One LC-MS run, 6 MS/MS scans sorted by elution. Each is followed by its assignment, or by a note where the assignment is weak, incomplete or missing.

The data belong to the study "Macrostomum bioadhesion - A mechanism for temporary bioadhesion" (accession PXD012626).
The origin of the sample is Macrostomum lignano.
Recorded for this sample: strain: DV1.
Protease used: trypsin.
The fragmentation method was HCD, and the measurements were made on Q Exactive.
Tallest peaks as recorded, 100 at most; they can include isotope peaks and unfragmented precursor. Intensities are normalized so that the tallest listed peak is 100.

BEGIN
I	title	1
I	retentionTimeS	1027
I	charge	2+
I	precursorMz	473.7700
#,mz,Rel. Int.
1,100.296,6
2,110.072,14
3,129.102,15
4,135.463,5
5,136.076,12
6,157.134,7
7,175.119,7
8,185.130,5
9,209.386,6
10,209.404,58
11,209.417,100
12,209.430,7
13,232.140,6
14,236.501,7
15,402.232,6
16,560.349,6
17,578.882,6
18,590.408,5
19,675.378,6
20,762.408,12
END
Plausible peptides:
- LASDSLKGR, fairly high
PTMs: none
Precursor mass error: +1.2 ppm
Cleavages seen: 5 of 8
Marked peaks: y1 (175.119), y2 (232.140), y5 (560.349), y6 (675.378), y7 (762.408), b2 (185.130), a2 (157.134)

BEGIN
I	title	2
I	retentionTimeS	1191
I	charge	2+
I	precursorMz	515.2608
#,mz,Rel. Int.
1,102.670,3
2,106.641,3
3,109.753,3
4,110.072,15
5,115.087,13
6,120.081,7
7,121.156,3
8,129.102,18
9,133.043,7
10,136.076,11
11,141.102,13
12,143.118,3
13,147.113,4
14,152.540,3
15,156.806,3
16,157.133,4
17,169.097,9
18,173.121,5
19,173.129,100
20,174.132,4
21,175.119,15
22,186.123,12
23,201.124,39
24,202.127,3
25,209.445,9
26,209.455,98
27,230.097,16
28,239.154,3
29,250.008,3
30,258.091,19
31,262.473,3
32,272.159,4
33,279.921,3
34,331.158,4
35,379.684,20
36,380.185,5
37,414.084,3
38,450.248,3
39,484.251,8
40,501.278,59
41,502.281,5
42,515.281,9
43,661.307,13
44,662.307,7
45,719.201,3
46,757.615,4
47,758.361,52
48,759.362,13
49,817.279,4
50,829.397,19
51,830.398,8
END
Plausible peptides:
- SIAPC(cam)PQTR, fairly high
PTMs: carbamidomethylation on C5
Precursor mass error: -0.3 ppm
Cleavages seen: 5 of 8
Marked peaks: y1 (175.119), y4 (501.278), y5 (661.307), y5 2+ (331.158), y6 (758.361), y6 2+ (379.684), y7 (829.397), b2 (201.124), b3 (272.159), y4-NH3 (484.251), a2 (173.129), internal-AP-CO (141.102), internal-AP (169.097), internal-PC(cam)-CO (230.097), internal-PC(cam) (258.091), Imm-C(cam) (133.043), a2 isotope (174.132), b2 isotope (202.127), y6 2+ isotope (380.185), y4 isotope (502.281), y5 isotope (662.307), y6 isotope (759.362), y7 isotope (830.398)

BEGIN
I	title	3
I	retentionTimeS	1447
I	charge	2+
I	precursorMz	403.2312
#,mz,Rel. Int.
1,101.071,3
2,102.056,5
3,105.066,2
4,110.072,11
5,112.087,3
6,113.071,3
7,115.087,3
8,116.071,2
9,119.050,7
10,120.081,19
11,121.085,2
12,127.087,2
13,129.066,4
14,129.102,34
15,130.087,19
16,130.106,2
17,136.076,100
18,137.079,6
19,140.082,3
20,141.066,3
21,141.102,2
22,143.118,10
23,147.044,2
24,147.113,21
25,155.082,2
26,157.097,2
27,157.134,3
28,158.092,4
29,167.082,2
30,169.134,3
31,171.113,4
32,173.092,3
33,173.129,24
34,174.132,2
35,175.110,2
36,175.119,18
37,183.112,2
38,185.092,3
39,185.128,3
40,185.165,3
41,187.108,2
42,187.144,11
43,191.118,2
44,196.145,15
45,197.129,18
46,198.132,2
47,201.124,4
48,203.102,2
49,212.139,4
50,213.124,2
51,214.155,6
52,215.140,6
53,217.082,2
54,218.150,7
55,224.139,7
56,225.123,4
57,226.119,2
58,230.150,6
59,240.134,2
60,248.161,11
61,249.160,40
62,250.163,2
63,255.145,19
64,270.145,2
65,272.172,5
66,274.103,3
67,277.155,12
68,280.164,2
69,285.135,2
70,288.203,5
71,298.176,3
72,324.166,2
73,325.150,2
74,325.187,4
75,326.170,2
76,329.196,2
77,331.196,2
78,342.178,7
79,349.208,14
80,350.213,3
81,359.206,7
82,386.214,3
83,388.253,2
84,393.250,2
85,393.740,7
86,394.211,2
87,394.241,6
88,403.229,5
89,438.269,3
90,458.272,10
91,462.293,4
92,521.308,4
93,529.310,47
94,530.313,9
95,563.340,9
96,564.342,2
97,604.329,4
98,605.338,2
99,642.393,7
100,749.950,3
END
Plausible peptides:
- YLAVSPR, high
PTMs: none
Precursor mass error: -1.9 ppm
Cleavages seen: 6 of 6
Marked peaks: y1 (175.119), y2 (272.172), y3 (359.206), y4 (458.272), y5 (529.310), y6 (642.393), b2 (277.155), y1-NH3 (158.092), y2-NH3 (255.145), y3-NH3 (342.178), a2 (249.160), parent 2+ (403.229), Imm-R-NH3 (112.087), Imm-Y (136.076), Imm-Y isotope (137.079), a2 isotope (250.163), y5 isotope (530.313)

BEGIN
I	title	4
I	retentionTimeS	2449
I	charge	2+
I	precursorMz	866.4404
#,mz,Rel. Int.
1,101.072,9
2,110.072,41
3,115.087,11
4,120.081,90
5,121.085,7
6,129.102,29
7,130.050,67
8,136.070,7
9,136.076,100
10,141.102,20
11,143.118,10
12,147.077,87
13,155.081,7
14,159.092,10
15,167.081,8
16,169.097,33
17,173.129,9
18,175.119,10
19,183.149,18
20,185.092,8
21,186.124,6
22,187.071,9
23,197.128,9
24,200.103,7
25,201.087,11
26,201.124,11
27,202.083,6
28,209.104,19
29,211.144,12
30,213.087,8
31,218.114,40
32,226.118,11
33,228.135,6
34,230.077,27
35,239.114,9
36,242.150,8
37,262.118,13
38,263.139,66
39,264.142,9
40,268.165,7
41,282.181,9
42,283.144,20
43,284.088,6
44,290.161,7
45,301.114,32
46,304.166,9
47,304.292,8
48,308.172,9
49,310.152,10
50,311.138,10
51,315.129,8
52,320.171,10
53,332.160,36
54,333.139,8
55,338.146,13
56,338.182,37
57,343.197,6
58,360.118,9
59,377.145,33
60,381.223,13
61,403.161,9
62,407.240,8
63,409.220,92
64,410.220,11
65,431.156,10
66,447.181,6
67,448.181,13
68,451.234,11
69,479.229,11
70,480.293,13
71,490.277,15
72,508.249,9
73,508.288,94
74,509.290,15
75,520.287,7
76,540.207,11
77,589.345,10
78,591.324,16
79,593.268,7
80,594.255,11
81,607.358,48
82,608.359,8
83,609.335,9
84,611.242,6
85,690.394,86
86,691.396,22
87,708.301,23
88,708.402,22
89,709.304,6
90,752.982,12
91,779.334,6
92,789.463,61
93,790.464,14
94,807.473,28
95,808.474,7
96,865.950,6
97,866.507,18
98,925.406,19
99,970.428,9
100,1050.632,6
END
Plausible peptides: none found

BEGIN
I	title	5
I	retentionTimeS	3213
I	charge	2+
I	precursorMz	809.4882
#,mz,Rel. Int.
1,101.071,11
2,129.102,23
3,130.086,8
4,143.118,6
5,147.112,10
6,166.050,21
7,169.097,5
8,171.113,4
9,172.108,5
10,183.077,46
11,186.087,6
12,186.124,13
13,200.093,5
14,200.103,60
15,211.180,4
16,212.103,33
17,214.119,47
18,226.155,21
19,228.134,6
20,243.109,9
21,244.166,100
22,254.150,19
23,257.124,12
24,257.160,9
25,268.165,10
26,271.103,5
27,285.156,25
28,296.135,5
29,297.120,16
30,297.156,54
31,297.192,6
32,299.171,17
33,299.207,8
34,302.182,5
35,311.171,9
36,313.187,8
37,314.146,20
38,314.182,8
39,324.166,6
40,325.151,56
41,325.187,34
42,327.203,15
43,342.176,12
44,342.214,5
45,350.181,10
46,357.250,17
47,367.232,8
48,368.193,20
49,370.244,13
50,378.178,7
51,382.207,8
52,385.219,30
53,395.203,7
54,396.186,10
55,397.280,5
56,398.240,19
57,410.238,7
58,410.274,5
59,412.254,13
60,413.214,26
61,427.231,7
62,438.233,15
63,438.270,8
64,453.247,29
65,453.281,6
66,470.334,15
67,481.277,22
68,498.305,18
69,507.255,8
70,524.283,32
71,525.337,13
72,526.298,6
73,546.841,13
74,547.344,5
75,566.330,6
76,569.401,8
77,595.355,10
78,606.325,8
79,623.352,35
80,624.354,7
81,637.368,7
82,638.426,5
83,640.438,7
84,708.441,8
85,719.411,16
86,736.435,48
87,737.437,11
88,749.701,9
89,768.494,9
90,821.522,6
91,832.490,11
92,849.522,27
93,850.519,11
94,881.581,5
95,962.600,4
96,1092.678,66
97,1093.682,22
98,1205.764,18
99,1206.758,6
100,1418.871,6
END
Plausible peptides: unassigned

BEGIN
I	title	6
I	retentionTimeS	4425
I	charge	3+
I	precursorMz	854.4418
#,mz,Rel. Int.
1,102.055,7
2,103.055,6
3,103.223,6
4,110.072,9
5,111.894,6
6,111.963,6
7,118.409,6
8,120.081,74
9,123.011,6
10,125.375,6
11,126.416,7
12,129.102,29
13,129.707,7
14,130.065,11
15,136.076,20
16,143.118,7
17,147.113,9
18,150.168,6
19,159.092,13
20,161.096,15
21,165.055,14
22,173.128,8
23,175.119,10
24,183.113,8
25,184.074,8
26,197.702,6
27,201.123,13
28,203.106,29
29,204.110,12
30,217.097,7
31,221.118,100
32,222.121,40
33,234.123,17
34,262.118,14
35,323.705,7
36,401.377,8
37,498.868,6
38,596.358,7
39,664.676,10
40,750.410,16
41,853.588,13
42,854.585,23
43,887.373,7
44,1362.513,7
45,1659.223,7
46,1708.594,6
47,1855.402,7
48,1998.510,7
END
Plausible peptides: no reliable match